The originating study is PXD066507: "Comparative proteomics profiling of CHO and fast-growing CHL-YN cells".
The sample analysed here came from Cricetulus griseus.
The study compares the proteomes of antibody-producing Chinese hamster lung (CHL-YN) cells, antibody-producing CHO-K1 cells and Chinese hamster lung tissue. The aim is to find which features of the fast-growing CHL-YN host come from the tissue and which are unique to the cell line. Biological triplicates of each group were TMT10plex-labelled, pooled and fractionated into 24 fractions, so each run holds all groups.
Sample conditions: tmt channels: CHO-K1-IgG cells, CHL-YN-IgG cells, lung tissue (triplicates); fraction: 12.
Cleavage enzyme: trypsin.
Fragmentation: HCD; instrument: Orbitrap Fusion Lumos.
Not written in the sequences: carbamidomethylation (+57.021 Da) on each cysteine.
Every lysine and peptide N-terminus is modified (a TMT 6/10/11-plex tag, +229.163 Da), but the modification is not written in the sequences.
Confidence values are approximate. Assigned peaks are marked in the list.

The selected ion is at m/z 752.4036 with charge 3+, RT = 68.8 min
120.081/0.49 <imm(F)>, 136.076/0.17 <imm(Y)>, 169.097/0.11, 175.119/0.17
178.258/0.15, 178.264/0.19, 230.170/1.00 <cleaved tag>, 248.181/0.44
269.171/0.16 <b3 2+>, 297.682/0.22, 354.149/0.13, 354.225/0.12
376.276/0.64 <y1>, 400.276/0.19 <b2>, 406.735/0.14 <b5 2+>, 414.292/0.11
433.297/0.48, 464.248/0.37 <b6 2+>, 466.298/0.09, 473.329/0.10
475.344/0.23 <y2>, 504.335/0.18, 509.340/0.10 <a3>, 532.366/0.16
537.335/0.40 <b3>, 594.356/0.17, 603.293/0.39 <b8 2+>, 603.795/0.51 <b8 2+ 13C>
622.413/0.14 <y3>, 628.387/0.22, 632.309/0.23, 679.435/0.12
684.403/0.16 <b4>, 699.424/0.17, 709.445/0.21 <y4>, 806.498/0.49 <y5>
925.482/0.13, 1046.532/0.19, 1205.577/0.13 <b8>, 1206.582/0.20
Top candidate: GIHFQDYDIMPSFVK (confident)
PTMs: only the fixed ones
Molecular formula: C100[13C]8H161N21[15N]2O27S
Mass error: +1.2 ppm
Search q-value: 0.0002
Measured neutral mass: 2254.189 Da